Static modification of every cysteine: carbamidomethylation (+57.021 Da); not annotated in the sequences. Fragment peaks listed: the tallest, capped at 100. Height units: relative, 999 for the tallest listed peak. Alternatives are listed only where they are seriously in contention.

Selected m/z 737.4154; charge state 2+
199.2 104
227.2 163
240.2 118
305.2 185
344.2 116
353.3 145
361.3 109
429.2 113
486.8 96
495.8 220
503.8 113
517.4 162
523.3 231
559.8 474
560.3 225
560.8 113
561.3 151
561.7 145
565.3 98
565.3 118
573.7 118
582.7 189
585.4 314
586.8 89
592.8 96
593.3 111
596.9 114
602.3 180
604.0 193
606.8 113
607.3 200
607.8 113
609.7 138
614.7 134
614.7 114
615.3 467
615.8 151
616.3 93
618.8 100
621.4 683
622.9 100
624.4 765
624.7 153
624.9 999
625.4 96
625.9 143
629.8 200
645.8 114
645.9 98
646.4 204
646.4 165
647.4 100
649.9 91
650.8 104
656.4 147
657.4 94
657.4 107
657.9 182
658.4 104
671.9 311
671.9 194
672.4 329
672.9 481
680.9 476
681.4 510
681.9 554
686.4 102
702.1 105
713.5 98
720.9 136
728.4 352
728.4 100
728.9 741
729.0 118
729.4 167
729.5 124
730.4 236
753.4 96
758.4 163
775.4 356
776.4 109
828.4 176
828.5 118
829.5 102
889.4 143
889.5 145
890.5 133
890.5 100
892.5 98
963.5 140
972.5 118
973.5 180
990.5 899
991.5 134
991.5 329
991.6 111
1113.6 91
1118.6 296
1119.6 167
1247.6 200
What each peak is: 361.3: y3, 517.4: y4, 646.4: y5, 775.4: y6, 889.5: y7, 990.5: y8, 495.8: y8²⁺, 1118.6: y9, 559.8: y9²⁺, 1247.6: y10, 624.4: y10²⁺, 680.9: y11²⁺, 227.2: b2, 585.4: b5, 828.4: b7, 1113.6: b9, 621.4: b10²⁺, 344.2: y3-NH3, 758.4: y6-NH3, 972.5: y8-H2O, 973.5: y8-NH3, 199.2: a2, 671.9: b11²⁺ or y11-H2O²⁺, 728.4: parent-H2O²⁺, 776.4: y6 iso1, 991.5: y8 iso1, 1119.6: y9 iso1
Best match: LIEKTNEERKTL (confidence 99%)
Precursor error: -2.4 ppm
Bonds covered: 10 of 11
Protein: Clusterin (CLU, P10909)
Location: 59-70
Species: Homo sapiens
Measured neutral mass: 1472.816 Da

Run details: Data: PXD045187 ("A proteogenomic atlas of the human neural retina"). Material from Homo sapiens was analysed. The sample: material: neural retina; clinical group: healthy (no visual impairment). The peptides come from proteins digested with chymotrypsin. MS/MS acquired on timsTOF Pro 2. Expect fragment mass errors of up to 0.5 m/z.